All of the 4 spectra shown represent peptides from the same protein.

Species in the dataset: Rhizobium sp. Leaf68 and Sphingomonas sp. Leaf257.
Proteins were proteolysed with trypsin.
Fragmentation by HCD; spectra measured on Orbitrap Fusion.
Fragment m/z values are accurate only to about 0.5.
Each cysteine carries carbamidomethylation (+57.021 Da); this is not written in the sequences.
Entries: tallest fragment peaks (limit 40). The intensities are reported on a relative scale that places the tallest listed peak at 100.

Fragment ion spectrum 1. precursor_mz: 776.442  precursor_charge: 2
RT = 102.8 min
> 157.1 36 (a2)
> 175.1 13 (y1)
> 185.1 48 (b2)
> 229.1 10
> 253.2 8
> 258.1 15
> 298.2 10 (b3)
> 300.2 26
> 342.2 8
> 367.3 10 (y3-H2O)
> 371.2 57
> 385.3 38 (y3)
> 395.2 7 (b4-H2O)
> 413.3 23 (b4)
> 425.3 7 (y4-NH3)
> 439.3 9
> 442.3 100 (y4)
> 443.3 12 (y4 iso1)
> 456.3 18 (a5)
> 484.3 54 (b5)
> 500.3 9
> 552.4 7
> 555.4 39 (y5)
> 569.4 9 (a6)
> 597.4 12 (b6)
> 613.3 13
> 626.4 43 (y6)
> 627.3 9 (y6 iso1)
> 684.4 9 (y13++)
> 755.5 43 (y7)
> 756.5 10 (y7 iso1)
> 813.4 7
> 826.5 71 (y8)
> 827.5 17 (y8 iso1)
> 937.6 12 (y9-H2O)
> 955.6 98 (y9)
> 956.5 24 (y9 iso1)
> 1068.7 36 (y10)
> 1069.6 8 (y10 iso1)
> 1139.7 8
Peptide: ALIDAIEAEALGPIR
How sure: almost certain, 99%
Also possible: none close

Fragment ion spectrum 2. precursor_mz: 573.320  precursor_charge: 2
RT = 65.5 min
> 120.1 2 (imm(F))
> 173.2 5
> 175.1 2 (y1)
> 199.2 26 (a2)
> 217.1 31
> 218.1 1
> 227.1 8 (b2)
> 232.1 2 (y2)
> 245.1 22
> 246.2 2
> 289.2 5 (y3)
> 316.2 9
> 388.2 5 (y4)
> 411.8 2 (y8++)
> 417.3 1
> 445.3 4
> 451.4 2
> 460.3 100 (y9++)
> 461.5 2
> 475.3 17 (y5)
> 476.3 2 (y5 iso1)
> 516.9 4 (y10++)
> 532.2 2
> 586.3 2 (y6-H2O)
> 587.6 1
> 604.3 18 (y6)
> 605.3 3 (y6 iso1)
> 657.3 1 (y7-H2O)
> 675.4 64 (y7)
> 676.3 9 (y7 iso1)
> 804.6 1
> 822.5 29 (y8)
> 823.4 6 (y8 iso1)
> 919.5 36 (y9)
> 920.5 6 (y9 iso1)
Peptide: ILPFAESVGGR
How sure: almost certain, 99%
Also possible: none close

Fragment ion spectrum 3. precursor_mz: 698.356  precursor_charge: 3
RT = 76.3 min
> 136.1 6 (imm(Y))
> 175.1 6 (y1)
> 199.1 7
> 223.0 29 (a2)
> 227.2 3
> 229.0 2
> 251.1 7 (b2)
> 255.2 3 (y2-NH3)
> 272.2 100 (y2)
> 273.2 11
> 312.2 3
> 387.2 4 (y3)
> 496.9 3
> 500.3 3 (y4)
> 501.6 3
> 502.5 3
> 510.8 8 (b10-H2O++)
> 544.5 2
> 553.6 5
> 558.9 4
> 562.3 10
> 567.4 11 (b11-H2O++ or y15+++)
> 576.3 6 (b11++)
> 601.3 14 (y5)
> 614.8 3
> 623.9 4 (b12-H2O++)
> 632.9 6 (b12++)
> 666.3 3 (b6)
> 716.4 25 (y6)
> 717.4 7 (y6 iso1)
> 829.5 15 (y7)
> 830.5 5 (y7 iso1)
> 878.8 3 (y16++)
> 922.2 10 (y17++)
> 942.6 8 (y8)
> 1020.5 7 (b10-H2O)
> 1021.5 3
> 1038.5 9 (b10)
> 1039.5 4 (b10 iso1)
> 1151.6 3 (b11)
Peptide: SYSGDRPSSTILLDTLDPR
How sure: almost certain, 99%
Also possible: none close

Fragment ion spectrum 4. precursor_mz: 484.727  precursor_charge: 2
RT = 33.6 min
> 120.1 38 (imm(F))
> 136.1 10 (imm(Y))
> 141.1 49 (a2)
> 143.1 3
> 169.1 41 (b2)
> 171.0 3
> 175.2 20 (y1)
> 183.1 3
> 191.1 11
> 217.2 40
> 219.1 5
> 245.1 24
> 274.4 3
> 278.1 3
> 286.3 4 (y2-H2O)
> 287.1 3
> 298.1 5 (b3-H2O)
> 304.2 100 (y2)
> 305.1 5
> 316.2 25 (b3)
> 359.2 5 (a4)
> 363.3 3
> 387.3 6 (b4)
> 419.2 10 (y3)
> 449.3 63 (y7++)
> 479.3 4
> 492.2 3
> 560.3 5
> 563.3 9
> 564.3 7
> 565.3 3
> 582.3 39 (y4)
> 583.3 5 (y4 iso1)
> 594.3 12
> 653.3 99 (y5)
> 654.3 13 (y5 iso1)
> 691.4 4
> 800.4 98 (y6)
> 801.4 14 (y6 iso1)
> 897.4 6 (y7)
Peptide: APFAYDER
How sure: almost certain, 99%
Also possible: none close

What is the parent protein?
Glucose-6-phosphate isomerase (pgi, A0A7Y7QVG8, Sphingomonas sanguinis).

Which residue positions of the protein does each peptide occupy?
ALIDAIEAEALGPIR (110-124), ILPFAESVGGR (234-244), APFAYDER (308-315), SYSGDRPSSTILLDTLDPR (418-436).

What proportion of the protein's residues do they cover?
Out of 497 residues, 53; that is 11%.